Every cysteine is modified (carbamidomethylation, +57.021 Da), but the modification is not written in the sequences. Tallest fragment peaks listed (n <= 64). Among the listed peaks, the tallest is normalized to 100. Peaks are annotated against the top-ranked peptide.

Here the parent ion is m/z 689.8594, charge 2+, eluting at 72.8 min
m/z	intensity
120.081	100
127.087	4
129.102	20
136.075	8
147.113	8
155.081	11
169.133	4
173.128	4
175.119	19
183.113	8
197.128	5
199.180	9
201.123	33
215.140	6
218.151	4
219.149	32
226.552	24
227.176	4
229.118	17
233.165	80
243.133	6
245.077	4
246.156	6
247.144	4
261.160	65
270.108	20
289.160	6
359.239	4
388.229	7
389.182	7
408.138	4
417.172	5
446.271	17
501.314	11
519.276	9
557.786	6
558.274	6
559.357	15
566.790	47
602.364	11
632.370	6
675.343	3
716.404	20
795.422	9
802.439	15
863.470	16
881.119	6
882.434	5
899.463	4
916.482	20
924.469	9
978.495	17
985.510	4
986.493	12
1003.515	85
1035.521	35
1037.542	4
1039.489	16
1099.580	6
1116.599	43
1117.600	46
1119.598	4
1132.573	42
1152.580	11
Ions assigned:
  175.119 y(1) +R
  289.160 y(2) +N
  388.229 y(3) +V
  501.314 y(4) +L
  602.364 y(5) +T
  716.404 y(6) +N
  863.470 y(7) +F
  978.495 y(8) +D
  1035.521 y(9) +G
  1132.573 y(10) +P
  566.790 y(10)²⁺
  247.144 b(2) +FV
  557.786 y(10)-H2O²⁺
  558.274 y(10)-NH3²⁺
  219.149 a(2)
  270.108 internal PGD
  120.081 immonium F
Matches:
1. FVPGDFNTLVNR (99%)
Mods: none
Chemical formula: C63H95N17O18
Backbone bonds with an ion: 10 of 11
Protein match: ABC-type dipeptide transport system, periplasmic component (Ferpe_1837, H9UEE5)
Stretches of unproven order: F1-V2

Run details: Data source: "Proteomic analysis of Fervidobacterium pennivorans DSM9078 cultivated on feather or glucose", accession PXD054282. The sample under study is from Fervidobacterium pennivorans DSM 9078. Sample details: strain: DSM 9078; genome: CP003260. Cleavage enzyme: trypsin. Mass spectrometer: Orbitrap Exploris 480.